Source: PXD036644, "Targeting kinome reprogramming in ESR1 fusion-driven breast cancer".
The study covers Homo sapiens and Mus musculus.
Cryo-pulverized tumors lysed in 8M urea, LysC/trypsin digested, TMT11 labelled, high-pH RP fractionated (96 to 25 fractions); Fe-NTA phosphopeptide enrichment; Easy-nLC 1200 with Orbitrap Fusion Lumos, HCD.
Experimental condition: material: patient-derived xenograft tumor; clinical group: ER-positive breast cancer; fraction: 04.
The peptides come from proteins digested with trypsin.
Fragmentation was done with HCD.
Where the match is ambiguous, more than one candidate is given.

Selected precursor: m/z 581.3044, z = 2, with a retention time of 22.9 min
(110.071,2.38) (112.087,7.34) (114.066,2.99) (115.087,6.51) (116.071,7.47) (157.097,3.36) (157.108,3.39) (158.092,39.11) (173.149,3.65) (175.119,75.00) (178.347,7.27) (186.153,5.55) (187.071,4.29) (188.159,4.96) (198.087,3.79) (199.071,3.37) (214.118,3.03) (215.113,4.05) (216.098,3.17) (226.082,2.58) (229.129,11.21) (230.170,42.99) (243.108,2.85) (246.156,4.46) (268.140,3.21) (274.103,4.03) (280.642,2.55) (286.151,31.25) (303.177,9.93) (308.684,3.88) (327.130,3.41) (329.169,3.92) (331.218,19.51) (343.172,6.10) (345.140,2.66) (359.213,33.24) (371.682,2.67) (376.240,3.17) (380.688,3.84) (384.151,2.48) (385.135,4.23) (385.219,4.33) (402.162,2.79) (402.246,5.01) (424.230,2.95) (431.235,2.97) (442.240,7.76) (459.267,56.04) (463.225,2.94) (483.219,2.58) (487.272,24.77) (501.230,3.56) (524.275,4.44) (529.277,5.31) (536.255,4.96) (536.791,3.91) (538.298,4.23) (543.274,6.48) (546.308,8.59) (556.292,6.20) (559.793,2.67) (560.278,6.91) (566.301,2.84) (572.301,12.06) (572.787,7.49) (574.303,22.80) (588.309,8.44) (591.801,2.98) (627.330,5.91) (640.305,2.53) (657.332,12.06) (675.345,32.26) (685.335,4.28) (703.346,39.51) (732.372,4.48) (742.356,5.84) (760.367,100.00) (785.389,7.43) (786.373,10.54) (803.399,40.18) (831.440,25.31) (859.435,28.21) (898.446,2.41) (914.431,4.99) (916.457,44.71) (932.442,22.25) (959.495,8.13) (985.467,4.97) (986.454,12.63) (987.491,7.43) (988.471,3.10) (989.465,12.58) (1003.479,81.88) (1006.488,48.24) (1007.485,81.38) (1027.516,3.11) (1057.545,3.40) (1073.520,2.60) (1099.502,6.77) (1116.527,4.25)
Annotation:
112.087 → Imm-R-17
157.097 → internal GV
157.108 → y1-18
158.092 → y1-17
175.119 → y1
187.071 → internal EG
198.087 → internal QS-18
214.118 → internal GVG
216.098 → internal QS
229.129 → y2-17
230.170 → tag ion
246.156 → y2
274.103 → internal SEG
286.151 → y3-17
303.177 → y3
327.130 → internal QSE-18
329.169 → y7-18^2
331.218 → a1
345.140 → internal QSE
359.213 → b1
385.219 → y4-17
402.162 → internal QSEG
402.246 → y4
442.240 → y5-17
459.267 → y5
487.272 → b2
546.308 → a3
556.292 → b3-18
572.301 → parent-18^2
572.787 → parent-17^2
574.303 → b3
588.309 → y6
657.332 → y7-18
675.345 → y7
685.335 → b4-18
703.346 → b4
732.372 → a5
742.356 → b5-18
760.367 → b5
785.389 → y8-18
786.373 → y8-17
803.399 → y8
831.440 → a6
859.435 → b6
898.446 → b7-18
916.457 → b7
959.495 → a8
987.491 → b8
Putative peptide: [TMT6plex]-EQSEGVGAR - confident, 99%
PTMs: a TMT 6/10/11-plex tag on the N-terminus; Molecular formula: C44[13C]4H81N14[15N]O18; Error: -4.0 ppm; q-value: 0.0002